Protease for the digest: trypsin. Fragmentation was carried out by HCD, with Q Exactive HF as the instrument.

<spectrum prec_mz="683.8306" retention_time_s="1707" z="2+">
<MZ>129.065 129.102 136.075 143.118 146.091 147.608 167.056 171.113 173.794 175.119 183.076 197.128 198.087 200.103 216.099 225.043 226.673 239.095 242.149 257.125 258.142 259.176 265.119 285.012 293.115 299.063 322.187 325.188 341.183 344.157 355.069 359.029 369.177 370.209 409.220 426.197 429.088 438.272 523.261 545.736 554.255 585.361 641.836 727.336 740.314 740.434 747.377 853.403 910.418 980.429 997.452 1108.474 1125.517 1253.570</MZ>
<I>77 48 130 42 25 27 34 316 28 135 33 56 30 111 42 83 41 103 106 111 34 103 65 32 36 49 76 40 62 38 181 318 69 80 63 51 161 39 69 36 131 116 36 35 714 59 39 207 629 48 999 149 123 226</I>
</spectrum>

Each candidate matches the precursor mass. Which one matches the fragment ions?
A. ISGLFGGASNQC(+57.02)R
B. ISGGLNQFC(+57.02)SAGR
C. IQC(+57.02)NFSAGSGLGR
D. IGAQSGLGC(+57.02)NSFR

Answer: D, IGAQSGLGC(+57.02)NSFR.

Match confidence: 0.99
What each peak is:
129.07  GA internal
143.12  a2
171.11  b2
175.12  y1
198.09  QS-H2O internal
200.10  AQ internal
216.10  QS internal
242.15  b3
257.13  GAQ internal
258.14  SGL internal
322.19  y2
344.16  GAQS internal
370.21  b4
409.22  y3
523.26  y4
554.26  y10-H2O 2+
740.31  y6
853.40  y7
910.42  y8
980.43  y9-NH3
997.45  y9
1108.47  y10-NH3
1125.52  y10
1253.57  y12